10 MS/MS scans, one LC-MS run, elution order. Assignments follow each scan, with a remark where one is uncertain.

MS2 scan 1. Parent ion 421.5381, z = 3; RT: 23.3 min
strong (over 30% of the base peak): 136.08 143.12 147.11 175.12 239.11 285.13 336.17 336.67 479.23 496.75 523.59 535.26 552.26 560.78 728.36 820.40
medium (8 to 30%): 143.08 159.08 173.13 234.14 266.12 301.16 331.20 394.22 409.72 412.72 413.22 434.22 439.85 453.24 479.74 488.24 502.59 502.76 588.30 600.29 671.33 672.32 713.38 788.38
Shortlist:
* SAFHSVQETEK (prob. 80%)
Identified fragments: [(147.11, "y1"), (820.40, "y7"), (479.23, "y8^2"), (159.08, "b2"), (488.24, "y4-H2O")]

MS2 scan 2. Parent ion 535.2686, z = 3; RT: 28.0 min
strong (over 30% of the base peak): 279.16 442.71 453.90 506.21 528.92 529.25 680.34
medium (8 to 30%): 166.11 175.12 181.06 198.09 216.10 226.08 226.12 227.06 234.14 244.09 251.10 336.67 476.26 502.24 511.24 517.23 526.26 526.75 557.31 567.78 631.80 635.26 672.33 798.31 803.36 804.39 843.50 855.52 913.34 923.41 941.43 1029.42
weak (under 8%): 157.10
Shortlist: unidentified

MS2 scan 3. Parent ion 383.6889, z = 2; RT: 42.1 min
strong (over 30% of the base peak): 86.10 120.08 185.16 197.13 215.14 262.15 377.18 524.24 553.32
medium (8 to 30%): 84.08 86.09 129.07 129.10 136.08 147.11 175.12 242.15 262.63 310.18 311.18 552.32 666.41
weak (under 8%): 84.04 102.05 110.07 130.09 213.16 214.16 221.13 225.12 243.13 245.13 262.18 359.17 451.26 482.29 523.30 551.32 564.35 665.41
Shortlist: no reliable match

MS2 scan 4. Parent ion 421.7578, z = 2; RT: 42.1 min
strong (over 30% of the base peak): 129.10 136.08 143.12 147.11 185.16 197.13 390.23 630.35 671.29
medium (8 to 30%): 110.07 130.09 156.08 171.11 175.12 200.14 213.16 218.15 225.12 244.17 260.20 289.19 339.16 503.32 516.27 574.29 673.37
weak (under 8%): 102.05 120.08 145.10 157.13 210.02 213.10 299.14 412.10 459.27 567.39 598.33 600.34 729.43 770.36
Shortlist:
* IVAEAIAR (prob. 50%)
Identified fragments: [(175.12, "y1"), (630.35, "y6"), (729.43, "y7"), (213.16, "b2"), (185.16, "a2"), (102.05, "Imm-E")]

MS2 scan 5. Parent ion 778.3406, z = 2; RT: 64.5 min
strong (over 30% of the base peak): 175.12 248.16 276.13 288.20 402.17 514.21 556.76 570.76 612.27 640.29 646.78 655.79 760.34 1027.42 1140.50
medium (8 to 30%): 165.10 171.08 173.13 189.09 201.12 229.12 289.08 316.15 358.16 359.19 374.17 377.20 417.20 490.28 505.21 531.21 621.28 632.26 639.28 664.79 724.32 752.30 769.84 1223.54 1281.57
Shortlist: no confident match

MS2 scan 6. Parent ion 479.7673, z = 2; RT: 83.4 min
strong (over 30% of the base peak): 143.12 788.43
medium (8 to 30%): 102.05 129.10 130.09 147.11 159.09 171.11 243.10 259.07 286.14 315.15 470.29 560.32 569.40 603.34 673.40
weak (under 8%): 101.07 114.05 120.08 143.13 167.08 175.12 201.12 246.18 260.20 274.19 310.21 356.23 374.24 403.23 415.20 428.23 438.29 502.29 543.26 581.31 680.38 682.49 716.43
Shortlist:
* (ac)-AELTVEVR (prob. 90%)
Mass error: +7.2 ppm | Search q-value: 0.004
Identified fragments: [(175.12, "y1"), (274.19, "y2"), (403.23, "y3"), (502.29, "y4"), (603.34, "y5"), (716.43, "y6"), (114.05, "b1"), (243.10, "b2"), (102.05, "Imm-E")]

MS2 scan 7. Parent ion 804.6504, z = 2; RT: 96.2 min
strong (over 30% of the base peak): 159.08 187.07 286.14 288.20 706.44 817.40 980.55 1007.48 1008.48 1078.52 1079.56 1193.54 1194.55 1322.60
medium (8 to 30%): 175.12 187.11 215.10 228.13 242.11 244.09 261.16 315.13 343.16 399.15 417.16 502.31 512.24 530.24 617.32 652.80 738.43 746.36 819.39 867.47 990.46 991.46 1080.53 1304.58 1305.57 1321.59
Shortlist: not identified

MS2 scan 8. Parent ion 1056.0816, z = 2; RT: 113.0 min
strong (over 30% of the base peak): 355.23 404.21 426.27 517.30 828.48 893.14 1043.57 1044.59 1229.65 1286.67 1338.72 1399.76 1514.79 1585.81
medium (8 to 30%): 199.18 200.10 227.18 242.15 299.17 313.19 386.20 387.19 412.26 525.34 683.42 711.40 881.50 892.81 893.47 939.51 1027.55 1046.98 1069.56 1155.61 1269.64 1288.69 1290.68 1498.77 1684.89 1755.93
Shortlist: unidentified

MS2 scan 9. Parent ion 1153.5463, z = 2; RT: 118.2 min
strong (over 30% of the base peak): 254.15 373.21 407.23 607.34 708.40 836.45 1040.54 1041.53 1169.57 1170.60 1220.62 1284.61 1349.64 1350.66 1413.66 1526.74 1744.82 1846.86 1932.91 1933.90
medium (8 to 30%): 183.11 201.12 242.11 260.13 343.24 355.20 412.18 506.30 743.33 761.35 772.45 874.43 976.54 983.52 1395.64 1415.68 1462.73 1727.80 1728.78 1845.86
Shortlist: no peptide assigned

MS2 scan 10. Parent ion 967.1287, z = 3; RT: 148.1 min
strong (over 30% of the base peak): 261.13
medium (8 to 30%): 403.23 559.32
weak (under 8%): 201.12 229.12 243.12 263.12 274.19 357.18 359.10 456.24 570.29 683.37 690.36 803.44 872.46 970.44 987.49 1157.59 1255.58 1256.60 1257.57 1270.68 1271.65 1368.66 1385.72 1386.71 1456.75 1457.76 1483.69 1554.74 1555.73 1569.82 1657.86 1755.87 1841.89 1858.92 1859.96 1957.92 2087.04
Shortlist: not identified

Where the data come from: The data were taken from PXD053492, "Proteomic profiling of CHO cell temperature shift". Derived from Cricetulus griseus. Sample details: strain: CHO-K1 (monoclonal antibody producing); material: cells; medium: SFM-II; treatment: 37 °C (no shift). Digestion protease: trypsin. The instrument in this experiment was Orbitrap Eclipse; ions were fragmented by HCD.